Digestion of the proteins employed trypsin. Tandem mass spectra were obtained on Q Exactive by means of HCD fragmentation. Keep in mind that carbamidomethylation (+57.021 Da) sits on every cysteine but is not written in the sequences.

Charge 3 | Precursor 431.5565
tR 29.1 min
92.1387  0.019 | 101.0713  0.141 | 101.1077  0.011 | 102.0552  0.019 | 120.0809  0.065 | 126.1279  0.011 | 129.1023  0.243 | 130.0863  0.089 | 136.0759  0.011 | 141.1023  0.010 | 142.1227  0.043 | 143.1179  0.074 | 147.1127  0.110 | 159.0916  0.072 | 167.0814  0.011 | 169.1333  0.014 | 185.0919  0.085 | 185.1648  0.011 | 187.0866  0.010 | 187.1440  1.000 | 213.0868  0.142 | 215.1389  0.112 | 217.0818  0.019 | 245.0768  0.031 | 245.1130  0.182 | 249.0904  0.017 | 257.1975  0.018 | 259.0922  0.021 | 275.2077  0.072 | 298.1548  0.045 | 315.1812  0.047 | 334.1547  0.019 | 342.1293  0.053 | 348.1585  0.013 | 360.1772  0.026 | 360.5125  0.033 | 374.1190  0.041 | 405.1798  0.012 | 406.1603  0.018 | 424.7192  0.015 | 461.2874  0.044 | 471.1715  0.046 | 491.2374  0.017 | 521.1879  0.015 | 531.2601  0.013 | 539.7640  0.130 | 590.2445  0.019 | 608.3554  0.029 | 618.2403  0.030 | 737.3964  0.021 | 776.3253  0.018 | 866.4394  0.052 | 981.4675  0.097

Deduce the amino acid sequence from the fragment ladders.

Precursor: m/z 431.5565; charge: 3+; neutral mass: 1291.648 Da.

From a start of water plus a proton (19.018), the y ions read from the C-terminal end:
y1 147.1127: +128.0949 = K
y2 275.2077: +128.0950 = K
y3 461.2874: +186.0797 = W
y4 608.3554: +147.0680 = F
y5 737.3964: +129.0410 = E
y6 866.4394: +129.0430 = E
y7 981.4675: +115.0281 = D
From: last y ion; to: whole peptide (MH+); difference: 311.19 = a stretch of undetermined residues

Partial sequence: [311.19 Da]DEEFWKK.

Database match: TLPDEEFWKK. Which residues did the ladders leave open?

311.19 Da is TLP, whose residues add up to 311.185.
The peptide's calculated mass is 1291.645 Da.

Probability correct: 0.99
Explained peaks:
| m/z | ion |
|---|---|
| 101.1077 | imm. K |
| 102.0552 | imm. E |
| 120.0809 | imm. F |
| 129.1023 | y1-H2O |
| 130.0863 | y1-NH3 |
| 147.1127 | y1 |
| 159.0916 | imm. W |
| 185.0919 | internal PD-CO |
| 187.1440 | a2 |
| 213.0868 | internal PD |
| 215.1389 | b2 |
| 217.0818 | internal DE-CO |
| 245.0768 | internal DE |
| 257.1975 | y2-H2O |
| 259.0922 | internal EE |
| 275.2077 | y2 |
| 315.1812 | internal WK |
| 334.1547 | internal FW |
| 342.1293 | internal PDE |
| 360.1772 | y8³⁺ |
| 360.5125 | y8³⁺+i |
| 374.1190 | internal DEE |
| 406.1603 | internal EEF |
| 424.7192 | y6-H2O²⁺ |
| 461.2874 | y3 |
| 471.1715 | internal PDEE |
| 491.2374 | y7²⁺ |
| 521.1879 | internal DEEF |
| 539.7640 | y8²⁺ |
| 608.3554 | y4 |
| 618.2403 | internal PDEEF |
| 737.3964 | y5 |
| 866.4394 | y6 |
| 981.4675 | y7 |